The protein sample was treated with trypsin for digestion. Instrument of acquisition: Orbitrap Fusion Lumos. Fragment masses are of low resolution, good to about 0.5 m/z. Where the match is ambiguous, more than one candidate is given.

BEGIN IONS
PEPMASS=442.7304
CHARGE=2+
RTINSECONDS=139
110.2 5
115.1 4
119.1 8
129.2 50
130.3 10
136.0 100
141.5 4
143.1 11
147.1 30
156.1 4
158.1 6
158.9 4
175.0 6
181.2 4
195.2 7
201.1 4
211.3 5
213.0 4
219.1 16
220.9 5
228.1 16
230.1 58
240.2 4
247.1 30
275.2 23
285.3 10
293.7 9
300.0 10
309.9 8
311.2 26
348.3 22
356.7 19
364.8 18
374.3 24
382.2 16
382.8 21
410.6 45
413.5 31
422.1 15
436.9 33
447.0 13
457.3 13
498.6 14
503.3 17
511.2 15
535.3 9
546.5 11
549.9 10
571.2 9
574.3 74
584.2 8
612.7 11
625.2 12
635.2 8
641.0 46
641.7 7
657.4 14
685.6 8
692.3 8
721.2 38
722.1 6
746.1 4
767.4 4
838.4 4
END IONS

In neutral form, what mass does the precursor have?
Taking the proton mass 1.00728 off the m/z and then multiplying by 2 gives 883.446 Da.

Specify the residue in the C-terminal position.
That is lysine (K).

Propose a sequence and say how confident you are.
YM(+15.99)AEVKK (confidence 0.99)

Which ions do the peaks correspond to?
- 574.3: y_5+
- 129.2: y_1-H2O+
- 721.2: y_6+
- 147.1: y_1+
- 311.2: b_2+
- 374.3: y_3+
- 275.2: y_2+
- 503.3: y_4+
- 382.2: b_3+
- 511.2: b_4+
- 722.1: y_6+ iso1

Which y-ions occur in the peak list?
y1, y2, y3, y4, y5 and y6.

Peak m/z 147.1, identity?
That's y_1+ at m/z 147.1, in other words the last residue (K), charge 1+.

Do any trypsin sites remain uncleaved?
1, on the C-terminal side of K6.

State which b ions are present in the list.
b2, b3 and b4.